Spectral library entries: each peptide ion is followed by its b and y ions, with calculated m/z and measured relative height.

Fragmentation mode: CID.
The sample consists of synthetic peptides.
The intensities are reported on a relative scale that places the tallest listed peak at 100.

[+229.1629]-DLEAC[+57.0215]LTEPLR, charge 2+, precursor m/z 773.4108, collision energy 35
345.197[100] "b1"
385.256[5] "y3"
444.734[62] "y7++"
458.281[3] "b2"
514.298[1] "y4"
587.324[5] "b3"
615.346[3] "y5"
658.361[4] "b4"
728.430[7] "y6"
818.392[3] "b5"
888.461[3] "y7"
931.476[2] "b6"
959.498[6] "y8"
1032.523[2] "b7"
1088.541[4] "y9"
1161.566[9] "b8"
1201.625[40] "y10"
1371.703[3] "b10"

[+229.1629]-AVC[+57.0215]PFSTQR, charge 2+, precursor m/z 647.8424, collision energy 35
301.207[61] "b1"
303.178[3] "y2"
400.276[54] "b2"
404.225[7] "y3"
448.208[1] "y7++"
491.257[11] "y4"
497.742[2] "y8++"
560.306[100] "b3"
638.326[39] "y5"
657.359[4] "b4"
735.378[82] "y6"
804.428[73] "b5"
891.460[40] "b6"
895.409[88] "y7"
992.507[21] "b7"
994.477[79] "y8"
1120.566[32] "b8"

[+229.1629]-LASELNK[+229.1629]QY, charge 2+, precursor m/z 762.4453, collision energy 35
343.254[14] "b1"
414.291[11] "b2"
501.323[6] "b3"
607.879[31] "b7++"
630.366[21] "b4"
667.398[9] "y3"
671.908[100] "b8++"
743.450[8] "b5"
781.441[10] "y4"
857.493[9] "b6"
894.525[15] "y5"
1023.567[6] "y6"
1110.599[15] "y7"
1181.636[22] "y8"
1214.751[1] "b7"

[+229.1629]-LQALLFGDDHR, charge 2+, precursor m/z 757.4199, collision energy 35
312.178[92] "y2"
343.254[9] "b1"
427.205[11] "y3"
471.313[11] "b2"
542.350[14] "b3"
586.296[1] "y10++"
599.253[5] "y5"
655.434[20] "b4"
670.364[4] "b10++"
746.322[6] "y6"
768.518[18] "b5"
859.406[7] "y7"
915.586[12] "b6"
972.608[7] "b7"
1043.527[5] "y9"
1087.635[26] "b8"
1171.585[6] "y10"
1202.662[100] "b9"
1339.721[7] "b10"

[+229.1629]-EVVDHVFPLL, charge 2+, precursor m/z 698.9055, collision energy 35
245.186[4] "y2"
342.239[37] "y3"
359.213[1] "b1"
405.221[32] "b5++"
454.756[39] "b6++"
458.281[1] "b2"
489.307[30] "y4"
519.803[5] "y9++"
528.290[53] "b7++"
557.350[3] "b3"
576.816[18] "b8++"
633.358[48] "b9++"
672.377[17] "b4"
725.434[2] "y6"
809.435[18] "b5"
908.504[46] "b6"
1038.598[1] "y9"
1055.572[100] "b7"